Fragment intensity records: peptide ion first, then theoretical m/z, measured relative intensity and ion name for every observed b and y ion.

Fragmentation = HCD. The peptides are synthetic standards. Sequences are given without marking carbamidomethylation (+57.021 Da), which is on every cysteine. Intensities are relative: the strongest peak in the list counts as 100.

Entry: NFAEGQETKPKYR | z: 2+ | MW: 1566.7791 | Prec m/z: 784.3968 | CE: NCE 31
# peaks
mass=175.12;height=17 [y1],mass=262.12;height=70 [b2],mass=333.16;height=53 [b3],mass=338.18;height=10 [y2],mass=461.26;height=1 [y7^2+],
mass=462.20;height=12 [b4],mass=466.28;height=4 [y3],mass=519.22;height=3 [b5],mass=525.29;height=2 [y8^2+],mass=553.80;height=35 [y9^2+],
mass=563.33;height=100 [y4],mass=618.32;height=24 [y10^2+],mass=647.28;height=6 [b6],mass=653.84;height=66 [y11^2+],mass=691.42;height=20 [y5],
mass=727.38;height=28 [y12^2+],mass=792.47;height=40 [y6],mass=877.37;height=4 [b8],mass=921.52;height=37 [y7],mass=1005.46;height=4 [b9],
mass=1049.57;height=19 [y8],mass=1106.60;height=77 [y9],mass=1230.61;height=2 [b11],mass=1235.64;height=51 [y10],mass=1306.68;height=47 [y11],
mass=1393.67;height=3 [b12]
$$$$

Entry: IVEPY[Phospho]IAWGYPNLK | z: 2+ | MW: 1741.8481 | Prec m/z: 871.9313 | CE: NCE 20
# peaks
mass=213.16;height=7 [b2],mass=342.20;height=7 [b3],mass=471.29;height=9 [y4],mass=691.38;height=8 [y6],mass=701.33;height=100 [y11^2+],
mass=765.86;height=23 [y12^2+],mass=795.37;height=2 [b6],mass=866.41;height=2 [b7],mass=877.46;height=5 [y7],mass=948.49;height=4 [y8],
mass=1052.49;height=3 [b8],mass=1272.57;height=4 [b10],mass=1401.66;height=13 [y11]
$$$$

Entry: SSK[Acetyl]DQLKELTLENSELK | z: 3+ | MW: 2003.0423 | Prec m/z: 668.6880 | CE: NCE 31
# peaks
mass=147.11;height=23 [y1],mass=175.07;height=18 [b2],mass=260.20;height=31 [y2],mass=345.18;height=13 [b3],mass=389.24;height=4 [y3],
mass=416.72;height=3 [y7^2+],mass=460.20;height=10 [b4],mass=476.27;height=15 [y4],mass=479.75;height=17 [b8^2+],mass=536.29;height=4 [b9^2+],
mass=586.81;height=9 [b10^2+],mass=588.26;height=10 [b5],mass=590.31;height=50 [y5],mass=643.35;height=4 [b11^2+],mass=652.36;height=12 [y11^2+],
mass=701.35;height=35 [b6],mass=708.90;height=4 [y12^2+],mass=719.36;height=89 [y6],mass=772.93;height=5 [y13^2+],mass=829.44;height=10 [b7],
mass=830.44;height=35 [y14^2+],mass=832.44;height=80 [y7],mass=915.50;height=42 [y15^2+],mass=933.49;height=100 [y8],mass=958.48;height=42 [b8],
mass=959.01;height=10 [y16^2+],mass=1046.57;height=20 [y9],mass=1071.57;height=12 [b9],mass=1172.62;height=4 [b10],mass=1175.62;height=31 [y10],
mass=1303.71;height=5 [y11]
$$$$

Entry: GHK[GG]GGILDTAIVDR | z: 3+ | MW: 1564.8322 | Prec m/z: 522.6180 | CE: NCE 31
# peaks
mass=175.12;height=40 [y1],mass=195.09;height=15 [b2],mass=251.65;height=6 [y4^2+],mass=332.68;height=7 [b6^2+],mass=389.21;height=77 [y3],
mass=446.74;height=8 [b8^2+],mass=497.26;height=12 [b9^2+],mass=502.30;height=100 [y4],mass=532.78;height=13 [b10^2+],mass=551.27;height=6 [b5],
mass=573.34;height=68 [y5],mass=664.35;height=56 [b6],mass=674.38;height=62 [y6],mass=777.44;height=19 [b7],mass=789.41;height=72 [y7],
mass=892.46;height=11 [b8],mass=902.49;height=15 [y8],mass=1064.55;height=9 [b10]
$$$$

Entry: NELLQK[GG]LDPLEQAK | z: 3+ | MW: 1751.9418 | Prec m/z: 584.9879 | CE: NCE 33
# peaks
mass=147.11;height=5 [y1],mass=218.15;height=7 [y2],mass=244.09;height=38 [b2],mass=343.20;height=29 [y6^2+],mass=346.21;height=9 [y3],
mass=357.18;height=29 [b3],mass=400.71;height=2 [y7^2+],mass=470.26;height=6 [b4],mass=475.25;height=18 [y4],mass=578.32;height=7 [y9^2+],
mass=588.34;height=13 [y5],mass=598.32;height=3 [b5],mass=642.35;height=4 [y10^2+],mass=685.39;height=100 [y6],mass=698.89;height=7 [y11^2+],
mass=755.44;height=4 [y12^2+],mass=800.41;height=32 [y7],mass=840.46;height=3 [b6],mass=913.50;height=16 [y8],mass=1068.57;height=1 [b8],
mass=1155.64;height=7 [y9],mass=1165.62;height=1 [b9],mass=1283.70;height=1 [y10]
$$$$

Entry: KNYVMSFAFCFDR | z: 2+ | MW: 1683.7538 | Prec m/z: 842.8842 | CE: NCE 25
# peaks
mass=175.12;height=35 [y1],mass=243.15;height=18 [b2],mass=406.21;height=20 [b3],mass=505.28;height=26 [b4],mass=597.24;height=15 [y4],
mass=636.32;height=28 [b5],mass=723.35;height=15 [b6],mass=744.31;height=20 [y5],mass=815.35;height=42 [y6],mass=870.42;height=12 [b7],
mass=962.42;height=38 [y7],mass=1049.45;height=76 [y8],mass=1088.52;height=9 [b9],mass=1180.49;height=100 [y9],mass=1279.56;height=43 [y10],
mass=1442.62;height=34 [y11],mass=1510.65;height=13 [b12],mass=1556.67;height=33 [y12]
$$$$

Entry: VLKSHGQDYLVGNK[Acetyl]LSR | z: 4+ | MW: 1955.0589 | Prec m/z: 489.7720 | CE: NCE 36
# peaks
mass=175.12;height=33 [y1],mass=189.12;height=2 [b5^3+],mass=213.16;height=24 [b2],mass=262.15;height=100 [y2],mass=273.17;height=12 [y4^2+],
mass=330.20;height=3 [y5^2+],mass=375.24;height=90 [y3],mass=375.72;height=2 [b7^2+],mass=433.23;height=43 [b8^2+],mass=514.76;height=37 [b9^2+],
mass=545.34;height=34 [y4],mass=571.30;height=19 [b10^2+],mass=620.84;height=2 [b11^2+],mass=649.35;height=3 [b12^2+],mass=659.38;height=18 [y5],
mass=716.40;height=69 [y6],mass=815.47;height=9 [y7],mass=865.45;height=15 [b8],mass=1028.52;height=26 [b9],mass=1141.60;height=14 [b10]
$$$$

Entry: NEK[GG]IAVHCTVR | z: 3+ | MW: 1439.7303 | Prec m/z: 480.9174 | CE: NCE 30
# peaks
mass=175.12;height=13 [y1],mass=244.09;height=11 [b2],mass=268.14;height=5 [y4^2+],mass=336.67;height=65 [y5^2+],mass=375.24;height=12 [y3],
mass=386.20;height=21 [y6^2+],mass=421.72;height=61 [y7^2+],mass=478.26;height=100 [y8^2+],mass=486.23;height=10 [b3],mass=535.27;height=56 [y4],
mass=599.33;height=82 [y9^2+],mass=663.85;height=37 [y10^2+],mass=672.32;height=50 [y5],mass=771.39;height=23 [y6],mass=842.43;height=41 [y7],
mass=955.51;height=12 [y8]
$$$$

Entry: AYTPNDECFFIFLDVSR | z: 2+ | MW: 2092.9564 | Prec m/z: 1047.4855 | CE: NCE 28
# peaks
mass=175.12;height=4 [y1],mass=235.11;height=13 [b2],mass=262.15;height=7 [y2],mass=336.16;height=10 [b3],mass=361.22;height=7 [y3],
mass=476.25;height=15 [y4],mass=589.33;height=12 [y5],mass=736.40;height=33 [y6],mass=791.32;height=1 [b7],mass=849.48;height=14 [y7],
mass=879.91;height=100 [y14^2+],mass=930.44;height=39 [y15^2+],mass=996.55;height=15 [y8],mass=1143.62;height=10 [y9],mass=1303.65;height=11 [y10],
mass=1358.57;height=2 [b11],mass=1432.69;height=5 [y11],mass=1547.72;height=3 [y12],mass=1758.82;height=4 [y14]
$$$$

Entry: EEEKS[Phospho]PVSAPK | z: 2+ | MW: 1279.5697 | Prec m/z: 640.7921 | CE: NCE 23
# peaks
mass=244.17;height=100 [y2],mass=259.09;height=16 [b2],mass=315.20;height=53 [y3],mass=388.14;height=30 [b3],mass=402.23;height=49 [y4],
mass=447.23;height=36 [y8^2+],mass=511.75;height=69 [y9^2+],mass=516.23;height=18 [b4],mass=576.27;height=25 [y10^2+],mass=598.36;height=81 [y6],
mass=683.23;height=16 [b5],mass=765.35;height=38 [y7],mass=879.35;height=26 [b7],mass=893.45;height=32 [y8],mass=966.38;height=14 [b8],
mass=1022.49;height=28 [y9],mass=1037.42;height=45 [b9]
$$$$

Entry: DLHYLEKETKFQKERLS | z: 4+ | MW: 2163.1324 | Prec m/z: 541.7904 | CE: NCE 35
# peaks
mass=106.05;height=33 [y1],mass=110.07;height=76 [Imm-H],mass=219.13;height=6 [y2],mass=229.12;height=22 [b2],mass=316.69;height=4 [y5^2+],
mass=366.18;height=49 [b3],mass=375.24;height=10 [y3],mass=380.72;height=2 [y6^2+],mass=422.57;height=2 [y10^3+],mass=454.25;height=16 [y7^2+],
mass=465.26;height=20 [y11^3+],mass=504.28;height=37 [y4],mass=514.76;height=6 [b8^2+],mass=518.30;height=16 [y8^2+],mass=529.24;height=27 [b4],
mass=545.97;height=8 [y13^3+],mass=565.28;height=2 [b9^2+],mass=568.82;height=45 [y9^2+],mass=600.33;height=41 [y14^3+],mass=629.33;height=4 [b10^2+],
mass=632.37;height=29 [y5],mass=633.35;height=57 [y10^2+],mass=642.32;height=16 [b5],mass=646.01;height=100 [y15^3+],mass=649.34;height=6 [b15^3+],
mass=687.04;height=4 [b16^3+],mass=697.39;height=25 [y11^2+],mass=760.43;height=14 [y6],mass=761.91;height=12 [y12^2+],mass=771.37;height=12 [b6],
mass=818.46;height=18 [y13^2+],mass=899.99;height=6 [y14^2+],mass=907.50;height=14 [y7],mass=1136.64;height=2 [y9]
$$$$